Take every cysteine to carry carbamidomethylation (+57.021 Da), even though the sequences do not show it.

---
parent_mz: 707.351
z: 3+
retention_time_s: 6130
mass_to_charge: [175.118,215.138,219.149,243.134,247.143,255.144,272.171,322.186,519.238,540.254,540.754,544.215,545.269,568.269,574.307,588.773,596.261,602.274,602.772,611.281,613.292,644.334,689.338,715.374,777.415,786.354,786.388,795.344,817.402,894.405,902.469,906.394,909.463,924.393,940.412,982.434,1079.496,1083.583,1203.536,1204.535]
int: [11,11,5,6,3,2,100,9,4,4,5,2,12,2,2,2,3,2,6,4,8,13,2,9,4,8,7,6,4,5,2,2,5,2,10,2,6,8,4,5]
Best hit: IETDHW[Trp->Kynurenin]PGPPSLAAVGTDPR
Certainty: 90%
Share of listed intensity explained: 68%; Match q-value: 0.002; Protein match: Actin-binding LIM protein 1 (Ablim1, Q8K4G5); Taxon: Mus musculus; Neutral mass: 2119.031 Da; Residues whose order the peaks leave open: I1-E2, T3-H5, W6-G8, P10-S11, L12-A13, G16-D18
Assignments: 272.171 = y2, 644.334 = y6, 545.269 = y5, 215.138 = a2, 175.118 = y1, 940.412 = b8, 715.374 = y7, 1083.583 = y11, 243.134 = b2, 1204.535 = b11-H2O+i, 519.238 = b9²⁺, 611.281 = b11²⁺, 1203.536 = b11-H2O, 596.261 = b5, 568.269 = a5, 255.144 = y2-NH3, 602.274 = b11-H2O²⁺, 544.215 = int. TDHW[Trp->Kynurenin]

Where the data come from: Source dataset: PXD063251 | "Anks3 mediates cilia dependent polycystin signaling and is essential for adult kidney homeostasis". Sample: Mus musculus. The sample: strain: Pkd1 flox/flox; Pax8rtTA; TetOCre; material: primary kidney cell culture; extract: anti-Anks3 immunoprecipitate, 75 kDa gel band. The digestion used trypsin. Instrument | Q Exactive Plus.